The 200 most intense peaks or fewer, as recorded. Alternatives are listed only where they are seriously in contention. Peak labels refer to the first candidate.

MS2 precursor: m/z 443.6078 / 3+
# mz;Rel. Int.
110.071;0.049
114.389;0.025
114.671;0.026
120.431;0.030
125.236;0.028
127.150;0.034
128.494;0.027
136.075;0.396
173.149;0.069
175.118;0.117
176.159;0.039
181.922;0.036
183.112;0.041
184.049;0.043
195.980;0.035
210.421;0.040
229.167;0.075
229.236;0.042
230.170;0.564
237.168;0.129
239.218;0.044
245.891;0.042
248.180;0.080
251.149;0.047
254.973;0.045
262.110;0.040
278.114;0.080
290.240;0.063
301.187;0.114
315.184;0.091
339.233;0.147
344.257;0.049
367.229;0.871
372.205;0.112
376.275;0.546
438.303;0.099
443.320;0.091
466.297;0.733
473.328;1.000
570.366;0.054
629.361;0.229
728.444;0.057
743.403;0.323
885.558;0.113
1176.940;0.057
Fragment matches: 376.28 -> y1+, 473.33 -> y2+, 237.17 -> y2++, 367.23 -> b1+, 466.30 -> b2+, 629.36 -> b3+, 315.18 -> b3++, 743.40 -> b4+, 372.21 -> b4++, 339.23 -> a1+, 438.30 -> a2+, 278.11 -> int YN, 110.07 -> immonium H, 136.08 -> immonium Y, 230.17 -> cleaved tag
Peptide call: (+229.16)-HVYNLPK(+229.16)
Posterior probability: 99%
Mods: a TMT 6/10/11-plex tag on the N-terminus and a TMT 6/10/11-plex tag on K7
Calculated monoisotopic mass: 1327.8018 Da
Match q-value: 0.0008
From protein: Transmembrane protein 209 (TMEM209, A0A8C0P5U0)
Taxon: Canis lupus
Observed mass: 1327.802 Da

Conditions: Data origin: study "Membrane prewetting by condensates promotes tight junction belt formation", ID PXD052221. The sample analysed here came from Canis lupus familiaris. Recorded for this sample: strain: MDCK-II. The digestion used trypsin. Instrument | Orbitrap Fusion Lumos.